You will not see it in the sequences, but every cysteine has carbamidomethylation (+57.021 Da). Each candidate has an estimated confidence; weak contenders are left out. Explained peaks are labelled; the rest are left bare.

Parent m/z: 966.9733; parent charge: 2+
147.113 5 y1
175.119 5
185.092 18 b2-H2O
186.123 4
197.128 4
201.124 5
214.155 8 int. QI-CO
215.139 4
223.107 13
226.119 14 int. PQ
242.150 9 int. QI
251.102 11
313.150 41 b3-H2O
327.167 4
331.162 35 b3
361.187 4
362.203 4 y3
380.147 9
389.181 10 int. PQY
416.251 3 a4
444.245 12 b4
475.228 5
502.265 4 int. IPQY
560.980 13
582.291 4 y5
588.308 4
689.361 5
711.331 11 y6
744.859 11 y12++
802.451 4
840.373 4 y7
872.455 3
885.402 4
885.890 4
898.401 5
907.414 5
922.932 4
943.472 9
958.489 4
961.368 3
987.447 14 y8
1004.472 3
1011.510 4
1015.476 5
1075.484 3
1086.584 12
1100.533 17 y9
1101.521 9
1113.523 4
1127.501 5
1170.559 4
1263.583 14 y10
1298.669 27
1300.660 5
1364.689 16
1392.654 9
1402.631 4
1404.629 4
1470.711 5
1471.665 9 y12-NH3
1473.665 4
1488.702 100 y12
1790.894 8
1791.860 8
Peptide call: TTQIPQYLFEEGYTNK picked at isotope +1
Chance of being right: 0.90
Other contenders: none in contention
Backbone bonds with an ion: 10 of 15
Observed mass: 1931.932 Da (M+1 peak)
Residues the ladder does not order: T1-Q3, P5-Q6, G12-Y13, T14-N15

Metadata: The biological material was derived from Homo sapiens. Sample details: strain: NB4; material: cells; medium: RPMI-1640; method: label-free nanoLC-MS/MS, Q Exactive, Top10 HCD. The sample was digested using trypsin. The method of fragmentation was HCD.